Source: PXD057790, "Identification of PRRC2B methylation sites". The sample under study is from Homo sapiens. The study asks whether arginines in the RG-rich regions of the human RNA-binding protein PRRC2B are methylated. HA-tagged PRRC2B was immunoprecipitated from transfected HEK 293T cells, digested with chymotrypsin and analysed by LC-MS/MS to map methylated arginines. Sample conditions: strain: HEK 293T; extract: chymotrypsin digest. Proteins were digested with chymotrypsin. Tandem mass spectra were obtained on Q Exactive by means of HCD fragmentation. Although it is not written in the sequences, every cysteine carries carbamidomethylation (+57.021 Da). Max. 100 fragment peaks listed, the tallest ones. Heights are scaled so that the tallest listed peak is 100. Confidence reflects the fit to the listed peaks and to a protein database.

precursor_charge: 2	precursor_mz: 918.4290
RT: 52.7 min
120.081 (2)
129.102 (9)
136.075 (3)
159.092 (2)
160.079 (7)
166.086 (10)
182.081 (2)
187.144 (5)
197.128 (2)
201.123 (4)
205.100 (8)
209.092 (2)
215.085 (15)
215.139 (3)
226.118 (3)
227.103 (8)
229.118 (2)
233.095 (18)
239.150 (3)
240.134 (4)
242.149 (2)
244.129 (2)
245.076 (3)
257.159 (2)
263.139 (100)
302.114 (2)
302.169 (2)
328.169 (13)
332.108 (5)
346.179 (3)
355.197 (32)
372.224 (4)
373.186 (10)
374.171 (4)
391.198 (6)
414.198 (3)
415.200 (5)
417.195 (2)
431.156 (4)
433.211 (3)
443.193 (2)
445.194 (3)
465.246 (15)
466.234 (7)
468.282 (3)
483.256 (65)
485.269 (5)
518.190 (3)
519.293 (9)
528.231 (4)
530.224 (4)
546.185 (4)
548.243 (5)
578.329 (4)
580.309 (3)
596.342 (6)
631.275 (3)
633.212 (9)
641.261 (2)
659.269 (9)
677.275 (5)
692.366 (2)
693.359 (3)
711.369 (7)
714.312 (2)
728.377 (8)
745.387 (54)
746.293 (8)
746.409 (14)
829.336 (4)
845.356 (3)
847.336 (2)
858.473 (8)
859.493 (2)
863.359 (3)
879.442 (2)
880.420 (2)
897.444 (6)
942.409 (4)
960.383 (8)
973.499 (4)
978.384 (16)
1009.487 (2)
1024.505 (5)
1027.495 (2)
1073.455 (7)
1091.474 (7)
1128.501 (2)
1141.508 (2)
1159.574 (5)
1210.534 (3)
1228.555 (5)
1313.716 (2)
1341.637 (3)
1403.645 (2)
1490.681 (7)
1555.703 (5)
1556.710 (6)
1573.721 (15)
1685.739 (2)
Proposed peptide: MTISDEWDIPEKQPF, secure
Formula: C83H122N18O27S; Backbone bonds with an ion: 12 of 14; Order taken from the database: M1-T2, P10-E11
Explained peaks: 166.086 -> y1; 263.139 -> y2; 391.198 -> y3; 519.293 -> y4; 745.387 -> y6; 858.473 -> y7; 973.499 -> y8; 1159.574 -> y9; 1403.645 -> y11; 1490.681 -> y12; 233.095 -> b2; 346.179 -> b3; 433.211 -> b4; 548.243 -> b5; 677.275 -> b6; 863.359 -> b7; 978.384 -> b8; 1091.474 -> b9; 1573.721 -> b13; 373.186 -> y3-H2O; 374.171 -> y3-NH3; 215.085 -> b2-H2O; 328.169 -> b3-H2O; 415.200 -> b4-H2O; 530.224 -> b5-H2O; 659.269 -> b6-H2O; 845.356 -> b7-H2O; 960.383 -> b8-H2O; 1073.455 -> b9-H2O; 1555.703 -> b13-H2O; 205.100 -> a2; 187.144 -> internal TI-CO; 197.128 -> internal TI-H2O; 201.123 -> internal IS; 209.092 -> internal PE-H2O; 215.139 -> internal TI; 226.118 -> internal QP; 227.103 -> internal PE; 229.118 -> internal DI; 245.076 -> internal DE; 257.159 -> internal KQ; 302.114 -> internal WD; 302.169 -> internal TIS; 332.108 -> internal SDE; 355.197 -> internal PEK; 417.195 -> internal TISD; 431.156 -> internal DEW; 445.194 -> internal ISDE; 468.282 -> internal IPEK; 483.256 -> internal PEKQ; 518.190 -> internal SDEW; 546.185 -> internal DEWD; 580.309 -> internal PEKQP; 120.081 -> immonium F; 159.092 -> immonium W; 1556.710 -> b13-H2O 13C